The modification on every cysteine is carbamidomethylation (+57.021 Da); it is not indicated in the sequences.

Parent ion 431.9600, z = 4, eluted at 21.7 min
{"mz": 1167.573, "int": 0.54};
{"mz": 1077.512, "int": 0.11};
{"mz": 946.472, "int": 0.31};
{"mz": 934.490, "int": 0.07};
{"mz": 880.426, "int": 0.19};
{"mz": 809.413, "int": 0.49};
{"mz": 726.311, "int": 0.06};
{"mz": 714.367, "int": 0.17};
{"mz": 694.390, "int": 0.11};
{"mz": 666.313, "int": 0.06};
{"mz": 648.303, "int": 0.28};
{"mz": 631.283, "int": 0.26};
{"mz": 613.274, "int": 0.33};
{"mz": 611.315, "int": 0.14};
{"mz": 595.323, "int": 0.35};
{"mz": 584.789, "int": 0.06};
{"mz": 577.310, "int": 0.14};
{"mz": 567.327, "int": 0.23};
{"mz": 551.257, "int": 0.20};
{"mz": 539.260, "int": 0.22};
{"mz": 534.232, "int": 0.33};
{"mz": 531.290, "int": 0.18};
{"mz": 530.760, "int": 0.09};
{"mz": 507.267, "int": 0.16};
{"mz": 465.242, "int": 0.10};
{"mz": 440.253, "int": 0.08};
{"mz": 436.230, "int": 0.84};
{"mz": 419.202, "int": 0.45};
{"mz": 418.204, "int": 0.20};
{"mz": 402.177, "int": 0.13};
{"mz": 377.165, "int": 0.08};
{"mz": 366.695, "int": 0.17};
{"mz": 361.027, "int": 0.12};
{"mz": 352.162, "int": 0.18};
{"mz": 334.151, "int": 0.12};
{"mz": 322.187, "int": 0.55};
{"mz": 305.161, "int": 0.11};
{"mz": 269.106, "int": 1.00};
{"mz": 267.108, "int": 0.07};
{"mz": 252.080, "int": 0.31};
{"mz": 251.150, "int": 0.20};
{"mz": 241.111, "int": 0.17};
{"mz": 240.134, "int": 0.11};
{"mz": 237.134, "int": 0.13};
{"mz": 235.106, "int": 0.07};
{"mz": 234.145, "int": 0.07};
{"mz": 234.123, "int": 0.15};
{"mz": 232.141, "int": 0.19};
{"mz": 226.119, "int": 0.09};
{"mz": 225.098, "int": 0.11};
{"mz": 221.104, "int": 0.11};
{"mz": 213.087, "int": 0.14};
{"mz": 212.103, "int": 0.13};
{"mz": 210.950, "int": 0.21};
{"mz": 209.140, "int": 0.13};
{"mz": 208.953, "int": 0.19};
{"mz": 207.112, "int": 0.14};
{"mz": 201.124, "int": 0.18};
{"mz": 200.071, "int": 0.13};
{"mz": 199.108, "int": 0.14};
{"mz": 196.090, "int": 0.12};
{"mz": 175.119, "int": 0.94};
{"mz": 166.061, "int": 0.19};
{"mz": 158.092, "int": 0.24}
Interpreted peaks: [(158.092, "y1-NH3"), (175.119, "y1"), (209.140, "int. HV-CO"), (213.087, "int. DP"), (225.098, "int. HS"), (237.134, "int. HV"), (241.111, "a2"), (251.150, "int. LH"), (269.106, "b2"), (305.161, "y2-NH3"), (322.187, "y2"), (352.162, "int. HVD"), (419.202, "y3-NH3"), (436.230, "y3"), (465.242, "int. LHVD"), (534.232, "y4-NH3"), (539.260, "b9++"), (551.257, "y4"), (613.274, "b5"), (631.283, "y5-NH3"), (648.303, "y5"), (1077.512, "b9")]
Peptide call: MHSEKLHVDPDNFR - 99%
Molecular formula: C74H113N23O23S
Theoretical neutral mass: 1723.8100 Da
Explained intensity: 51%
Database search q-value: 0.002
Precursor neutral mass: 1723.811 Da
Termini: one end was not made by the enzyme
Residues whose order the peaks leave open: M1-H2, S3-K5, L6-D9

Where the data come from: The protein sample was treated with trypsin for digestion. For these measurements the instrument was Q Exactive.